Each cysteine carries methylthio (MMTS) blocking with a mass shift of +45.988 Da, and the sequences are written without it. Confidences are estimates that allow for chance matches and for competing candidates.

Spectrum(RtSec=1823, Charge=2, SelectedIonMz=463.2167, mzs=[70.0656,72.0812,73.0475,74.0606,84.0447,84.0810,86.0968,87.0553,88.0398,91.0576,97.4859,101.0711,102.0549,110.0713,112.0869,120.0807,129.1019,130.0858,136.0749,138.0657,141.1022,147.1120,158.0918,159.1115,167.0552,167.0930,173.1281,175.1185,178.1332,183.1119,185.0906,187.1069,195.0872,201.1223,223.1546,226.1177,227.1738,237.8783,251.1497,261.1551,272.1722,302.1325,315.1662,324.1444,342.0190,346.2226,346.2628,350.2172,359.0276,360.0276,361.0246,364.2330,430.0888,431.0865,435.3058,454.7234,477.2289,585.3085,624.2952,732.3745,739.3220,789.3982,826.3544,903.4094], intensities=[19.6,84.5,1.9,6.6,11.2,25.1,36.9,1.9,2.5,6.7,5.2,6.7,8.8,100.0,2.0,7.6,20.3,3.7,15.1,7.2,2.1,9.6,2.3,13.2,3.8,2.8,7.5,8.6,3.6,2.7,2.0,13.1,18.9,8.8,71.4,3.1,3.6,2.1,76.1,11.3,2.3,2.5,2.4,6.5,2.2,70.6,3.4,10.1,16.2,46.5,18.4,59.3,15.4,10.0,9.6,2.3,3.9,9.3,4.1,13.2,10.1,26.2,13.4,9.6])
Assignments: 147.1120 = y1 +K; 261.1551 = y2 +N; 477.2289 = y4 +SE; 624.2952 = y5 +F; 739.3220 = y6 +D; 826.3544 = y7 +S; 187.1069 = b2 +VS; 302.1325 = b3 +D; 129.1019 = y1-H2O; 130.0858 = y1-NH3; 159.1115 = a2; 72.0812 = imm(V); 84.0447 = imm(E-H2O); 84.0810 = imm(K-NH3); 87.0553 = imm(N); 88.0398 = imm(D); 102.0549 = imm(E); 120.0807 = imm(F)
Rank 1: VSDFSENK
Confidence in the match: 0.99
Could also be: none
Mods: none | Elemental formula: C39H60N10O16 | Theoretical neutral mass: 924.4189 Da | Mass error: -0.0 ppm | Intensity explained: 24% | Backbone bonds with an ion: 6 of 7 | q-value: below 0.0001 | Source protein: Probable ATP-dependent RNA helicase DHR1 (ECM16, Q04217)

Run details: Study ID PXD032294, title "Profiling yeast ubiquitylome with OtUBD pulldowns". Material from Saccharomyces cerevisiae was analysed. enzyme=trypsin. Tandem mass spectra were obtained on Q Exactive.